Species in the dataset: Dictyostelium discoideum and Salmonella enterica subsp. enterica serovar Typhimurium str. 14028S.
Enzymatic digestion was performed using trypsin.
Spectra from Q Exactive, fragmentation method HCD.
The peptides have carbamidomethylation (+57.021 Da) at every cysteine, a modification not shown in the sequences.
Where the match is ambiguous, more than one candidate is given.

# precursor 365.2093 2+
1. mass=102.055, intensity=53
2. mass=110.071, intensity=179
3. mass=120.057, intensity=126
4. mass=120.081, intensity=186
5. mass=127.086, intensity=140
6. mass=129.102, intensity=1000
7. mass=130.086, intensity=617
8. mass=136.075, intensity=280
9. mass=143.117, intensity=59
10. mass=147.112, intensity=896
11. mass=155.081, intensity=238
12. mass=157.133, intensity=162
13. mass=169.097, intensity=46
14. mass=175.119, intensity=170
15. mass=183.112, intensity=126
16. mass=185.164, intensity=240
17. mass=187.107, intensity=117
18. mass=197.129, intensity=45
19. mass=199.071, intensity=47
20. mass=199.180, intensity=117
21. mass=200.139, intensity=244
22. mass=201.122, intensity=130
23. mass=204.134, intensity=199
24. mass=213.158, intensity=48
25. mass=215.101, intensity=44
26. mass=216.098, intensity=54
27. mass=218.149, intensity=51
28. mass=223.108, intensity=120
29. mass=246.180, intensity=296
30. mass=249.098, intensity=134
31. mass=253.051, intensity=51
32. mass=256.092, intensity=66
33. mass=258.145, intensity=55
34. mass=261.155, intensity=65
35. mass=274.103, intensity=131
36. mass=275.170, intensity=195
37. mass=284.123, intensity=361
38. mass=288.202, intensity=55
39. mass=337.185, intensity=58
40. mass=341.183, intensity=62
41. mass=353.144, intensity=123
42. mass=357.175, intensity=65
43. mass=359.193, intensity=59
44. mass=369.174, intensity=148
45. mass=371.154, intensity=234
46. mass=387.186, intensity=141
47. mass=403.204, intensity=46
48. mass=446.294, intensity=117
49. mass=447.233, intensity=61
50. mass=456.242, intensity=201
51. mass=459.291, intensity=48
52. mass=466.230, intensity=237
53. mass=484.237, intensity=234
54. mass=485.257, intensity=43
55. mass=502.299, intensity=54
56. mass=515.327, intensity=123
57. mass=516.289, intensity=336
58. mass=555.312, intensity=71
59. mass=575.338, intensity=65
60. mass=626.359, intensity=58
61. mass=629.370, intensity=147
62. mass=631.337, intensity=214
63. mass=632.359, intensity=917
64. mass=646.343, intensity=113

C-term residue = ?
K = lysine.

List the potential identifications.
PGESLVK - 99%

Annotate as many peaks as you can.
imm(E) 102.055, a2 127.086, y1-H2O 129.102, y1-NH3 130.086, y1 147.112, b2 155.081, SL-H2O internal 183.112, LV-CO internal 185.164, SL internal 201.122, LV internal 213.158, y2 246.180, GES-H2O internal 256.092, GES internal 274.103, b3 284.123, b4-H2O 353.144, b4 371.154, GESL internal 387.186, y4 446.294, a5 456.242, b5-H2O 466.230, b5 484.237, y5 575.338, y6 632.359